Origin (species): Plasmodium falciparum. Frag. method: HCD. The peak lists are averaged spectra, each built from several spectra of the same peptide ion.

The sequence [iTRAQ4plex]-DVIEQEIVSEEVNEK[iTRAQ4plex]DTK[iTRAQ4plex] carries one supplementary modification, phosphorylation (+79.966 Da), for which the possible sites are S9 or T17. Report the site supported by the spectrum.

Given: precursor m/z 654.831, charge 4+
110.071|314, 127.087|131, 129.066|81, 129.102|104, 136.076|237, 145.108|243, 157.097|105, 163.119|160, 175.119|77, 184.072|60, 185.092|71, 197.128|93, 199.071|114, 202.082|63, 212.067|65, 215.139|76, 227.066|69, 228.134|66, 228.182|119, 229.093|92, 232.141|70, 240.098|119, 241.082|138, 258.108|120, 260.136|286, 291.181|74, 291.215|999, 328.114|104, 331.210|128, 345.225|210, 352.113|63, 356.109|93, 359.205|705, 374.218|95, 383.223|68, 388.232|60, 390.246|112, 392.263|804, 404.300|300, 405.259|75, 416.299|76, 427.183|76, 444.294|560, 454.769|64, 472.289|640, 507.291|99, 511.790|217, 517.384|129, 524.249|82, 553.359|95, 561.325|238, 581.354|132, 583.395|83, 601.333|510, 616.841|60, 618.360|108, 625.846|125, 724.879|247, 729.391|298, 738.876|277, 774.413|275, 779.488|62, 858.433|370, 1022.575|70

It is on S9, making the peptide [iTRAQ4plex]-DVIEQEIVS[Phospho]EEVNEK[iTRAQ4plex]DTK[iTRAQ4plex]. y2 at 392.263, y6²⁺ at 511.790 and y7²⁺ at 561.325 can be explained by S9 but not by T17.

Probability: 0.99
Peak assignments: 291.22 is y1; 392.26 is y2; 359.21 is b2; 472.29 is b3; 444.29 is a3; 601.33 is b4; 858.43 is b6; 729.39 is b5; 260.14 is b1; 774.41 is y11-H3PO4²⁺; 724.88 is y10-H3PO4²⁺; 145.11 is whole tag; 561.33 is y7²⁺; 511.79 is y6²⁺; 331.21 is a2; 625.85 is y8²⁺; 258.11 is EQ internal; 240.10 is EQ-H2O internal; 390.25 is y4²⁺; 507.29 is y3; 232.14 is a1; 1022.58 is y6; 454.77 is y5²⁺; 779.49 is y4; 388.23 is K[iTRAQ4plex]D internal; 616.84 is y8-H2O²⁺